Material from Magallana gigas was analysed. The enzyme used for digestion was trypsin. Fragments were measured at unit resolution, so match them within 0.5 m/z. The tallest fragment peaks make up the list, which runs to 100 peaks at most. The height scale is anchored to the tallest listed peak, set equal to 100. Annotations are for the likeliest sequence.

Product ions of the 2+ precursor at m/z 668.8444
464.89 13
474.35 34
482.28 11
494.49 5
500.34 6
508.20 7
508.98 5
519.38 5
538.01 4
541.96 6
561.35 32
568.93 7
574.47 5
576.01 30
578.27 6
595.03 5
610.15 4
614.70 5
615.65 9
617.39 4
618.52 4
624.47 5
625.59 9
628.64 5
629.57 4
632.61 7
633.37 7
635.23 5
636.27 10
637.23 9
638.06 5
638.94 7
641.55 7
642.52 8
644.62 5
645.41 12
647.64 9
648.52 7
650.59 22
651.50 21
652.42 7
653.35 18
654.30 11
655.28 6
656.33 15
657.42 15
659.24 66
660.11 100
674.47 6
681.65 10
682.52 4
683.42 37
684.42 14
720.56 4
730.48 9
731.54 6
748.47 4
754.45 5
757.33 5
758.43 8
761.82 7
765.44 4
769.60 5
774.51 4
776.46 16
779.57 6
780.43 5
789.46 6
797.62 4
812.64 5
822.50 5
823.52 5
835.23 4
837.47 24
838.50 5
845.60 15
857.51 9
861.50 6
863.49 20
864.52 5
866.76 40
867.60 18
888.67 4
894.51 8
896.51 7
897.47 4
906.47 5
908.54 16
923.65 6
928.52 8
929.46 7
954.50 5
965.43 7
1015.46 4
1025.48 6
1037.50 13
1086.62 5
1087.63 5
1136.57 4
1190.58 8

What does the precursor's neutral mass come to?
Mass (neutral) 1335.674 Da, computed as (m/z − 1.00728) × 2.

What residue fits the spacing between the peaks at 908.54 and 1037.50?
The step is 128.96; glutamate (E) has residue mass 129.04 and matches it.

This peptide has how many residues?
12 residues long.

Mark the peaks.
474.35 y4 | 482.28 b5-H2O | 500.34 b5 | 561.35 y5 | 645.41 b6-H2O | 660.11 p-H2O(2+) | 674.47 y6 | 758.43 b7-H2O | 776.46 b7 | 837.47 y7 | 838.50 y7 iso1 | 863.49 b8 | 864.52 b8 iso1 | 908.54 y8 | 1037.50 y9 | 1136.57 y10 | 1190.58 b11

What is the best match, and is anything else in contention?
EAVEAYLSPMVK
Confidence in the match: 99%
Other candidates: n/a

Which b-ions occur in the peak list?
b5, b7, b8 and b11.

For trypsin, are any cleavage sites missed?
Missed sites: 0.

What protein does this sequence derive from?
GPI transamidase component PIG-S (A0A8W8IPG4), residues 243 to 254; it is shared, with other genes numbering 1.

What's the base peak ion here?
It is p-H2O(2+) at m/z 660.11: the whole peptide after loss of water.